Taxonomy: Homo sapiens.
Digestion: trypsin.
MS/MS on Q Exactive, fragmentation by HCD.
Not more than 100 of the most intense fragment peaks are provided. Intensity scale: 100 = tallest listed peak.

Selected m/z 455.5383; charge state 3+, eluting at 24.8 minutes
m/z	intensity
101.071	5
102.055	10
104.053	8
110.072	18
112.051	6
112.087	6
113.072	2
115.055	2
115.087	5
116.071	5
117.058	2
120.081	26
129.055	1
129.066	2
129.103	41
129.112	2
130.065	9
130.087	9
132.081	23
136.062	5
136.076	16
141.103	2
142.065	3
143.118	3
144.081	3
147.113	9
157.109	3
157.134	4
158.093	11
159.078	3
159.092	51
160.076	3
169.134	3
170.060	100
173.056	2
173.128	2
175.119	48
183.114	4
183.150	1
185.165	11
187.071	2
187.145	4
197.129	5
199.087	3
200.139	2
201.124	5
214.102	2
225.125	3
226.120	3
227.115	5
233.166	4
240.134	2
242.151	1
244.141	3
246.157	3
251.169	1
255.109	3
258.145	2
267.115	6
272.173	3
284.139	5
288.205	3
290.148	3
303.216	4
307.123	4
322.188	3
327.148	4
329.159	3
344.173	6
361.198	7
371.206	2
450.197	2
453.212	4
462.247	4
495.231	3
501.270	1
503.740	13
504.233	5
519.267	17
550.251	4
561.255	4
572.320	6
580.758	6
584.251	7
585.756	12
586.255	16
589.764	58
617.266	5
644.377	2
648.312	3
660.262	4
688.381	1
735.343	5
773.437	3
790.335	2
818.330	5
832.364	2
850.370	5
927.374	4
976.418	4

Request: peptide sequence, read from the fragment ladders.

Charge 3+ and m/z 455.5383 put the neutral mass of the precursor at 1363.593 Da.

Reading the y ions from the C-terminus, with water plus a proton (19.018) as the start:
y1 175.119: +156.101 = R
y2 361.198: +186.079 = W
y3 462.247: +101.049 = T
y4 519.267: +57.020 = G
y5 648.312: +129.045 = E
y6 735.343: +87.031 = S
y7 850.370: +115.027 = D
Subtracting the last y ion from MH+: 514.23 = unidentified residues

These singly charged ions give only part of the sequence: <514.23>DSEGTWR.

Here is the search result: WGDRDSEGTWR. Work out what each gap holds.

514.23 = WGDR (calculated 514.229)
The peptide's calculated mass is 1363.591 Da.

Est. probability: 99%
Interpreted peaks:
102.055 imm(E)
112.087 imm(R-NH3)
129.112 imm(R)
157.109 y1-H2O+
158.093 y1-NH3+
159.092 imm(W)
175.119 y1+
307.123 b5-NH3++
329.159 internal GDR
344.173 y2-NH3+
361.198 y2+
462.247 y3+
495.231 y8-NH3++
503.740 y8++
519.267 y4+
561.255 y9++
580.758 y10-H2O++
589.764 y10++
648.312 y5+
735.343 y6+
832.364 y7-H2O+
850.370 y7+